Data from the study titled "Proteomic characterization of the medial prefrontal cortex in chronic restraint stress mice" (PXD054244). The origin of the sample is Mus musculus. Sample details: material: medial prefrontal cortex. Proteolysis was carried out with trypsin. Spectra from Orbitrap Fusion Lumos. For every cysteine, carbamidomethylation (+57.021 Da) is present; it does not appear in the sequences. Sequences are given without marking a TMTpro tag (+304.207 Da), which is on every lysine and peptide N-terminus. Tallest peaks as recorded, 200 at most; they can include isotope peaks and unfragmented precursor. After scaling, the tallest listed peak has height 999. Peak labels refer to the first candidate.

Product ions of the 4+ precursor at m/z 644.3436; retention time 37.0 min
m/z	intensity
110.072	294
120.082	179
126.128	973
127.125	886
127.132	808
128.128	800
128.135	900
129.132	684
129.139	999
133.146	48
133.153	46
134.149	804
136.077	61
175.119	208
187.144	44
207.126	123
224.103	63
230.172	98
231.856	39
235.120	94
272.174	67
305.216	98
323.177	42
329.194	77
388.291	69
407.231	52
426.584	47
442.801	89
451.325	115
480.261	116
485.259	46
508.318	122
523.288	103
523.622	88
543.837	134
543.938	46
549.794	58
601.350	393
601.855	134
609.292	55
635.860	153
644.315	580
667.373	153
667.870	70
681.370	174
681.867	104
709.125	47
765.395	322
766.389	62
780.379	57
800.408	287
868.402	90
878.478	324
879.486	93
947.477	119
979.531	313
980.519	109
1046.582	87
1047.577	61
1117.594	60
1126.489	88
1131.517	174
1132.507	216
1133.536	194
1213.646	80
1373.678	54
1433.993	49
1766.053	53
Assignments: 175.119 y1 +R, 480.261 y4 +FGT, 765.395 y7 +GVE, 878.478 y8 +I, 979.531 y9 +T, 1213.646 y11 +PH, 1373.678 y12 +C, 780.379 y14 2+ +AD, 442.801 b2 2+ +KF, 508.318 b3 2+ +M, 543.837 b4 2+ +A, 601.350 b5 2+ +D, 681.370 b6 2+ +C, 549.794 y10-H2O 2+, 207.126 internal-PH-CO, 235.120 internal-PH, 110.072 imm(H), 120.082 imm(F), 305.216 cleaved tag, 126.128 reporter, 127.125 reporter, 127.132 reporter, 128.128 reporter, 128.135 reporter, 129.132 reporter, 129.139 reporter, 133.146 reporter, 133.153 reporter, 134.149 reporter, 601.855 b5 2+ isotope, 681.867 b6 2+ isotope, 879.486 y8 isotope
Ranking:
- KFMADCPHTIGVEFGTR	almost certain, 99%
Mods: only the fixed ones | Theoretical neutral mass: 2573.3380 Da | Share of listed intensity explained: 74% | Source protein: Ras-related protein Rab-14 (Rab14, Q91V41) | Location: 35-51 | Taxon: Mus musculus | Neutral mass: 2573.345 Da